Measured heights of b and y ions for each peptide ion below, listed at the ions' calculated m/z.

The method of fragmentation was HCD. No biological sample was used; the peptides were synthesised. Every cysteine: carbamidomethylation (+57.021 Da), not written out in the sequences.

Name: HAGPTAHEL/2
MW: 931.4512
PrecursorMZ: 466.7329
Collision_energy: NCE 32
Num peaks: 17
132.102 4 y(1)
209.103 81 b(2)
261.145 2 y(2)
266.125 7 b(3)
334.174 1 y(6)^2+
336.664 61 b(7)^2+
363.178 1 b(4)
398.203 34 y(3)
401.186 36 b(8)^2+
464.225 18 b(5)
469.241 6 y(4)
535.262 100 b(6)
570.288 1 y(5)
667.341 7 y(6)
672.321 13 b(7)
724.362 27 y(7)
795.400 24 y(8)

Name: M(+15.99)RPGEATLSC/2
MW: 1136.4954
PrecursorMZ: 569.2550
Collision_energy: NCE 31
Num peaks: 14
179.048 95 y(1)
266.081 100 y(2)
304.144 10 b(2)
379.165 4 y(3)
380.176 12 b(7)^2+
436.718 4 b(8)^2+
480.234 4 b(9)^2+
551.249 3 y(5)
587.261 9 b(5)
658.298 10 b(6)
759.345 43 b(7)
834.366 4 y(8)
872.429 52 b(8)
959.461 35 b(9)

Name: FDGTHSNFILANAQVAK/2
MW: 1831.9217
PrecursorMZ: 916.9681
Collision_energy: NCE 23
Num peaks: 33
147.113 3 y(1)
218.150 15 y(2)
317.218 9 y(3)
445.277 6 y(4)
516.314 3 y(5)
558.231 22 b(5)
630.357 15 y(6)
645.263 12 b(6)
659.315 3 b(12)^2+
694.833 7 b(13)^2+
701.394 22 y(7)
706.886 38 y(13)^2+
757.410 5 y(14)^2+
758.863 9 b(14)^2+
759.306 10 b(7)
785.920 100 y(15)^2+
808.397 13 b(15)^2+
814.478 32 y(8)
843.434 6 y(16)^2+
843.915 16 b(16)^2+
906.374 21 b(8)
927.562 18 y(9)
1019.458 26 b(9)
1074.631 11 y(10)
1132.542 17 b(10)
1188.674 15 y(11)
1203.579 12 b(11)
1275.706 24 y(12)
1317.622 3 b(12)
1388.659 6 b(13)
1412.765 2 y(13)
1516.718 6 b(14)
1615.786 7 b(15)

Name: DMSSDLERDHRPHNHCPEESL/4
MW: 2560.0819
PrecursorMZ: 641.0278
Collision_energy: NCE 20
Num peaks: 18
132.102 9 y(1)
219.134 10 y(2)
247.075 13 b(2)
334.107 2 b(3)
348.177 1 y(3)
504.897 1 y(12)^3+
574.272 2 y(5)
595.273 1 y(14)^3+
688.312 1 y(11)^2+
714.324 2 y(17)^3+
738.645 4 b(18)^3+
743.335 10 y(18)^3+
756.842 4 y(12)^2+
772.345 100 y(19)^3+
781.659 20 b(19)^3+
810.670 20 b(20)^3+
816.026 2 y(20)^3+
1049.420 2 b(9)

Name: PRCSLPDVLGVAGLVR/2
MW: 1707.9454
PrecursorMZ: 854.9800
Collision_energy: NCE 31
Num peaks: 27
175.119 58 y(1)
254.161 27 b(2)
274.187 25 y(2)
414.192 5 b(3)
515.330 5 y(5)
548.284 18 b(10)^2+
597.819 7 b(11)^2+
614.308 15 b(5)
661.848 13 b(13)^2+
671.420 13 y(7)
718.390 8 b(14)^2+
728.403 7 y(14)^2+
784.504 9 y(8)
806.454 9 y(15)^2+
826.388 88 b(7)
883.572 100 y(9)
925.456 9 b(8)
1038.540 9 b(9)
1095.652 71 y(11)
1194.630 6 b(11)
1208.736 10 y(12)
1265.667 10 b(12)
1295.768 15 y(13)
1322.688 10 b(13)
1435.773 8 b(14)
1455.799 28 y(14)
1534.841 13 b(15)

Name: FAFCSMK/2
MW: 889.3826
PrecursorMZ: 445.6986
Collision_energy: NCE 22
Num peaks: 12
147.113 2 y(1)
219.113 37 b(2)
278.153 1 y(2)
336.646 7 y(5)^2+
365.185 4 y(3)
366.181 2 b(3)
372.164 1 y(6)^2+
525.216 12 y(4)
526.212 2 b(4)
613.244 1 b(5)
672.284 100 y(5)
743.321 40 y(6)

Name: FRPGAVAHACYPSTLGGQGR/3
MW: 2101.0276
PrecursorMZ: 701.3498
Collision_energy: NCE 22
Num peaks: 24
304.177 9 b(2)
418.730 32 b(8)^2+
436.733 19 y(9)^2+
454.248 36 b(9)^2+
474.242 12 y(5)
518.265 12 y(10)^2+
534.264 55 b(10)^2+
587.326 4 y(6)
615.795 100 b(11)^2+
633.798 5 y(12)^2+
664.322 5 b(12)^2+
688.374 7 y(7)
699.394 13 b(7)
707.838 5 b(13)^2+
775.406 7 y(8)
814.904 9 b(15)^2+
836.453 12 b(8)
872.458 93 y(9)
899.936 26 y(18)^2+
907.490 5 b(9)
1035.522 17 y(10)
1195.552 16 y(11)
1230.584 6 b(11)
1266.590 14 y(12)

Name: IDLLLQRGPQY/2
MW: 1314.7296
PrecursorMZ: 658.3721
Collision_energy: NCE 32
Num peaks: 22
182.081 4 y(1)
229.118 43 b(2)
310.140 1 y(2)
342.202 67 b(3)
407.193 4 y(3)
431.233 1 y(7)^2+
455.279 16 b(8)^2+
455.286 16 b(4)
464.214 3 y(4)
487.775 1 y(8)^2+
544.317 1 y(9)^2+
567.835 1 b(10)^2+
568.370 2 b(5)
620.315 22 y(5)
748.374 61 y(6)
852.530 8 b(7)
861.458 100 y(7)
909.552 8 b(8)
974.542 42 y(8)
1087.626 14 y(9)
1134.663 2 b(10)
1202.653 13 y(10)

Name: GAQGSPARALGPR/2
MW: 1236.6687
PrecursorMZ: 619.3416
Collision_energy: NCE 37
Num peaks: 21
129.066 78 b(2)
175.119 100 y(1)
257.124 52 b(3)
272.172 22 y(2)
314.146 32 b(4)
329.193 55 y(3)
401.178 20 b(5)
419.256 50 y(8)^2+
442.277 30 y(4)
462.772 14 y(9)^2+
491.283 30 y(10)^2+
513.314 57 y(5)
555.312 30 y(11)^2+
590.831 11 y(12)^2+
725.369 19 b(8)
796.406 19 b(9)
837.505 16 y(8)
909.490 46 b(10)
966.512 56 b(11)
981.559 15 y(10)
1063.564 28 b(12)

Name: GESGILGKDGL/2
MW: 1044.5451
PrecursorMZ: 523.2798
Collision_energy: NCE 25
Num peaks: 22
132.102 8 y(1)
187.071 30 b(2)
189.123 3 y(2)
274.103 10 b(3)
304.150 3 y(3)
331.125 9 b(4)
358.221 2 y(7)^2+
430.248 10 y(9)^2+
432.245 6 y(4)
444.209 24 b(5)
457.733 1 b(10)^2+
489.267 78 y(5)
494.769 1 y(10)^2+
557.293 16 b(6)
602.351 100 y(6)
614.314 1 b(7)
715.435 11 y(7)
742.409 2 b(8)
772.456 20 y(8)
857.436 4 b(9)
859.488 40 y(9)
914.458 7 b(10)

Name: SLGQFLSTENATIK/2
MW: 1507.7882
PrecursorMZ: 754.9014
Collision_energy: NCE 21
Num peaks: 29
147.113 15 y(1)
201.123 39 b(2)
258.145 7 b(3)
260.197 9 y(2)
361.245 16 y(3)
386.203 45 b(4)
432.282 6 y(4)
488.769 1 y(9)^2+
533.272 42 b(5)
546.325 12 y(5)
562.303 7 y(10)^2+
626.333 15 y(11)^2+
646.356 45 b(6)
654.843 46 y(12)^2+
675.367 14 y(6)
711.385 4 y(13)^2+
733.388 7 b(7)
776.415 30 y(7)
834.436 2 b(8)
863.447 100 y(8)
963.478 2 b(9)
976.531 60 y(9)
1077.521 1 b(10)
1123.599 54 y(10)
1148.558 3 b(11)
1249.606 2 b(12)
1251.658 2 y(11)
1308.679 15 y(12)
1362.690 2 b(13)

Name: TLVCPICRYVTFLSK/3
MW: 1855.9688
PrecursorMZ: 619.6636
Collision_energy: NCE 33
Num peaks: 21
147.113 14 y(1)
215.139 83 b(2)
234.145 45 y(2)
314.207 10 b(3)
347.229 15 y(3)
474.238 1 b(4)
494.297 8 y(4)
507.293 1 y(8)^2+
587.308 4 y(9)^2+
595.345 11 y(5)
643.850 3 y(10)^2+
692.376 100 y(11)^2+
694.413 2 y(6)
772.392 73 y(12)^2+
821.926 75 y(13)^2+
857.477 1 y(7)
878.468 3 y(14)^2+
1013.578 1 y(8)
1173.609 5 y(9)
1286.693 2 y(10)
1383.745 18 y(11)